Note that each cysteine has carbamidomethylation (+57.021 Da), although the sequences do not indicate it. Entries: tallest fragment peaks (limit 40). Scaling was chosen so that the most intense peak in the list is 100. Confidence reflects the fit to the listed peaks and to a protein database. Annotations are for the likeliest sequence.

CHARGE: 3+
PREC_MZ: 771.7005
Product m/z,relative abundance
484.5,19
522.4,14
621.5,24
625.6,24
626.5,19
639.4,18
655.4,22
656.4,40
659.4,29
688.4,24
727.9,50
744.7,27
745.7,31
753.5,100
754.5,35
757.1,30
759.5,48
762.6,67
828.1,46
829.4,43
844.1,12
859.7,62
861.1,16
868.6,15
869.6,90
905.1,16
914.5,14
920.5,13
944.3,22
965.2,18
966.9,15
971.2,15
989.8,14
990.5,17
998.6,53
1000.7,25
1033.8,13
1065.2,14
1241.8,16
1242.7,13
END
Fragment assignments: y5-NH3 639.4, y5 656.4, b6 659.4, y12++ 727.9, y14++ 828.1, b15++ 829.4, b8 859.7, y7 869.6, y17-H2O++ 989.8, y17++ 998.6, b19++ 1065.2
Matches:
1. SETPPFSINEENVNVDENIR[+10.0083] (confidence 0.90)
Formula: C91[13C]6H151N23[15N]4O38
Theoretical neutral mass: 2312.0796 Da
Bond coverage: 6 of 19
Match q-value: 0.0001
Taxon: Staphylococcus aureus
Stretches of unproven order: S1-T3, P4-F6, S7-I8, N9-V13, N14-V15, D16-I19

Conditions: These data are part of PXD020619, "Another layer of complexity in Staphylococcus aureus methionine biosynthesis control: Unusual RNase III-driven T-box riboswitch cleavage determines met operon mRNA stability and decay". Sampled organism(s): Staphylococcus aureus subsp. aureus str. Newman. Recorded for this sample: strain: Newman; material: cells; medium: chemically defined medium without methionine; treatment: methionine addition after methionine deprivation; dose: 10 mM methionine. Proteolytic enzyme: trypsin. Expect fragment mass errors of up to 0.5 m/z.